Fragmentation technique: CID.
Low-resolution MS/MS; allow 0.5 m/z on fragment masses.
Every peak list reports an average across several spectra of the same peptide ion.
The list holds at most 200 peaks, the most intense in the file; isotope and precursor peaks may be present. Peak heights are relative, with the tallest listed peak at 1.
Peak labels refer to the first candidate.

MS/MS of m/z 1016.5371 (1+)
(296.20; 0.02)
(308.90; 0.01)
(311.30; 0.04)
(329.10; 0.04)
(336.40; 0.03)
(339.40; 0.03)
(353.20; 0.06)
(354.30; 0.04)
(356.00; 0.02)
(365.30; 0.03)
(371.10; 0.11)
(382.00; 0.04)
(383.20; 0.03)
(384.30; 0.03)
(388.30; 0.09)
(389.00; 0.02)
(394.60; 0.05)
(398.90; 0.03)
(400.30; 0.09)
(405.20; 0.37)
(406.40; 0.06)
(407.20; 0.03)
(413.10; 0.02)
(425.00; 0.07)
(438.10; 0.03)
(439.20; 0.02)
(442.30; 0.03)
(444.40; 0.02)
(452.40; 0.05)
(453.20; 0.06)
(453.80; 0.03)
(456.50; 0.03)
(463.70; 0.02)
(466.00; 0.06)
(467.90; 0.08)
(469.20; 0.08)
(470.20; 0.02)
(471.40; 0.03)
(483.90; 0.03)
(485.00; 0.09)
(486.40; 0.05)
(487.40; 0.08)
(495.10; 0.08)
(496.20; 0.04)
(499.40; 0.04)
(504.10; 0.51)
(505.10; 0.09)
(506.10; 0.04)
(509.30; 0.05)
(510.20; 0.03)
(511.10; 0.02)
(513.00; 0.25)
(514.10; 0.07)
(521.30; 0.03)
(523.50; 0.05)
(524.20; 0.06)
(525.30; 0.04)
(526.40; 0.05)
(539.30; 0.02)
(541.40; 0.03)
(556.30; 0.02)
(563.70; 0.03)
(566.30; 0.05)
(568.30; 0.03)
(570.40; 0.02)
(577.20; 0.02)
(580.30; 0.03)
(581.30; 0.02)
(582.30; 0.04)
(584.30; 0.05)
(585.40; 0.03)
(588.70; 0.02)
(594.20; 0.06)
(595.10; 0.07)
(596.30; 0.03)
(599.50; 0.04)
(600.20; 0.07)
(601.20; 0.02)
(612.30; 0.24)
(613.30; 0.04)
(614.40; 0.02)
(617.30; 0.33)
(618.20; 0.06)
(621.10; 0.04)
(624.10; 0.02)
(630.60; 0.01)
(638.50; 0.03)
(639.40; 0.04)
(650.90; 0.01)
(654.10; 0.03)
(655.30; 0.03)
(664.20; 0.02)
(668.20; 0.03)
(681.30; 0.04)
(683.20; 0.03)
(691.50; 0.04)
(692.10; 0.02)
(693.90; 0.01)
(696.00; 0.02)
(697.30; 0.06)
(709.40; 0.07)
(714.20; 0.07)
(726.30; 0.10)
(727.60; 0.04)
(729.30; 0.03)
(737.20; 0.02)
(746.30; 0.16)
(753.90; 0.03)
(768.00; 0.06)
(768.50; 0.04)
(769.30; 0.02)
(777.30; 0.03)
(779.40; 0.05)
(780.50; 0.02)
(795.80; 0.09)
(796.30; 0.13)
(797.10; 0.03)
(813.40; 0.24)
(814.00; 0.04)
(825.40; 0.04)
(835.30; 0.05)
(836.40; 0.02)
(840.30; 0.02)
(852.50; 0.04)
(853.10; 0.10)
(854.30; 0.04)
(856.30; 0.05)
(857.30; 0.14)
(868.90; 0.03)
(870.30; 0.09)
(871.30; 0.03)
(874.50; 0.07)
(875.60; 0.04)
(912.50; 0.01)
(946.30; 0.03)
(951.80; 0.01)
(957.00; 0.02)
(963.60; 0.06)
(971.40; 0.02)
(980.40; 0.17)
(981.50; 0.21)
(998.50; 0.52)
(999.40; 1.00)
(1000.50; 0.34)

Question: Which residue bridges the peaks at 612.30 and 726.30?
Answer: The gap comes to 114.00. The residue that fits is asparagine (N), residue mass 114.04.

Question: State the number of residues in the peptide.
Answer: It contains 10 residues.

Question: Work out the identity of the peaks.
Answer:
405.20	y4
504.10	y5 +V
617.30	y6 +I
746.30	y7 +E
400.30	b4
612.30	b6 +IV
726.30	b7 +N
813.40	b8 +S
870.30	b9 +G
495.10	b5-H2O
998.50	prec-H2O
999.40	prec-NH3
406.40	y4 iso1
505.10	y5 iso1
613.30	b6 iso1
618.20	y6 iso1
871.30	b9 iso1

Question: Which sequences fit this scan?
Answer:
  AAQEIVNSGK (confidence 99%)

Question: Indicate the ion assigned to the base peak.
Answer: The identity of the m/z 999.40 peak is prec-NH3: the whole peptide after loss of ammonia.

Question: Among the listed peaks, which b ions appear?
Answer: b4, b6, b7, b8 and b9.